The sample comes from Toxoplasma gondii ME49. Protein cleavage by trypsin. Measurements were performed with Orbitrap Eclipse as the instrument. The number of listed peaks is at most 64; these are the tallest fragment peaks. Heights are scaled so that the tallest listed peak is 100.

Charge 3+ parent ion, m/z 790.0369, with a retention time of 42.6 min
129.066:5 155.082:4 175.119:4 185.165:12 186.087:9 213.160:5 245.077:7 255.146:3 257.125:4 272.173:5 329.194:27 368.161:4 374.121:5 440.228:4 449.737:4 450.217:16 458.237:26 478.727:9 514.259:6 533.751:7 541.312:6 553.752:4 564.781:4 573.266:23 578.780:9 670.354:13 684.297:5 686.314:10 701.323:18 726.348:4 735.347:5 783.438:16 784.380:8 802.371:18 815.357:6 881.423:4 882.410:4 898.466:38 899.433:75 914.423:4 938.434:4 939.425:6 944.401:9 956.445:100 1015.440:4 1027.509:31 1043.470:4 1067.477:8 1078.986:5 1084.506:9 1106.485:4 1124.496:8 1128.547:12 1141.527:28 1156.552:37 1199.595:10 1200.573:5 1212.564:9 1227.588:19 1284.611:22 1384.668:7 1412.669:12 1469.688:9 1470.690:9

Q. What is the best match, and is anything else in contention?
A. LVGRDEIDEEAGQGPTQDEGPR (confidence 99%)

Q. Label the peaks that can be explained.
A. 129.066 (internal AG), 155.082 (internal GP), 175.119 (y1), 185.165 (a2), 186.087 (internal GQ), 213.160 (b2), 245.077 (internal DE), 255.146 (y2-17), 257.125 (internal AGQ), 272.173 (y2), 329.194 (y3), 374.121 (internal DEE), 440.228 (y4-18), 449.737 (b8^2), 450.217 (y8^2), 458.237 (y4), 478.727 (y9^2), 514.259 (b9^2), 533.751 (y10-18^2), 541.312 (b5), 573.266 (y5), 578.780 (b10^2), 670.354 (b6), 684.297 (y6-17), 701.323 (y6), 726.348 (b14-18^2), 735.347 (b14^2), 783.438 (b7), 802.371 (y7), 898.466 (b8), 899.433 (y8), 938.434 (y9-18), 939.425 (y9-17), 956.445 (y9), 1027.509 (b9), 1067.477 (y10-17), 1084.506 (y10), 1124.496 (y11-17), 1141.527 (y11), 1156.552 (b10), 1199.595 (a11), 1212.564 (y12), 1227.588 (b11), 1284.611 (b12), 1384.668 (a13), 1412.669 (b13), 1469.688 (b14), 1470.690 (b14+i)

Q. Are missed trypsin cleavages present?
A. 1 missed: after R4.

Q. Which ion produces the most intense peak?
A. For m/z 956.445, the assignment is y9: the last 9 residues (GPTQDEGPR), charge 1+.

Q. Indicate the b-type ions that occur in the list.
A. b2, b5, b6, b7, b8, b9, b10, b11, b12, b13 and b14.

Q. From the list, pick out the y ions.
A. y1, y2, y3, y4, y5, y6, y7, y8, y9, y10, y11 and y12.